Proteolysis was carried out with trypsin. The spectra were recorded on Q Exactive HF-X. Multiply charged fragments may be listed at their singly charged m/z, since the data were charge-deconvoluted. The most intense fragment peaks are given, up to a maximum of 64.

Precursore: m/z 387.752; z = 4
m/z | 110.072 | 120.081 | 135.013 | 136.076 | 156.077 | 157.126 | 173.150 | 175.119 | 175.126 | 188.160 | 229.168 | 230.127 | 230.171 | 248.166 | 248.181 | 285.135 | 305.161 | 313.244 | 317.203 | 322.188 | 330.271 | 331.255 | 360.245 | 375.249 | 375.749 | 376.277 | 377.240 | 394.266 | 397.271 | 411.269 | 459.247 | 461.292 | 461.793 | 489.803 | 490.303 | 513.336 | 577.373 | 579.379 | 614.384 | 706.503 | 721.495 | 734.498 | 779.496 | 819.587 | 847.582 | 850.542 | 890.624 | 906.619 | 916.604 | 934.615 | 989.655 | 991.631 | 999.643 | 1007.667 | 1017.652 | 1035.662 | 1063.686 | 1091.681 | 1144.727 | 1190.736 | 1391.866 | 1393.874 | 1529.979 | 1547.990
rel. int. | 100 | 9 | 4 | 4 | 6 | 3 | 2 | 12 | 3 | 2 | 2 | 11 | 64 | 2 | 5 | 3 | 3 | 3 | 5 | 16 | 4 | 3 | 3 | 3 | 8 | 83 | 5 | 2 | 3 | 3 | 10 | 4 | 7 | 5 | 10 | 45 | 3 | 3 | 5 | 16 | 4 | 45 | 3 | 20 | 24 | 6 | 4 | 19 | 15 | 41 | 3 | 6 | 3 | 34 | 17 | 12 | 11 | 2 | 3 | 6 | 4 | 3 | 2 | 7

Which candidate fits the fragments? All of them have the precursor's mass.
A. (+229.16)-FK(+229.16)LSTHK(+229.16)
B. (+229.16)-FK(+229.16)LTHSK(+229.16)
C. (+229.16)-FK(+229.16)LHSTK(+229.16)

A ((+229.16)-FK(+229.16)LSTHK(+229.16)).

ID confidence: confident, 99%
Peak annotations: Imm-H 110.072 | Imm-F 120.081 | whole tag 230.171 | y1 376.277 | b1 377.240 | y2 513.336 | y6-H2O^2+ 577.373 | y3 614.384 | a2 706.503 | b2 734.498 | a3 819.587 | b3 847.582 | a4 906.619 | b4-H2O 916.604 | b4 934.615 | a5 1007.667 | b5-H2O 1017.652 | b5 1035.662 | precursor 1547.990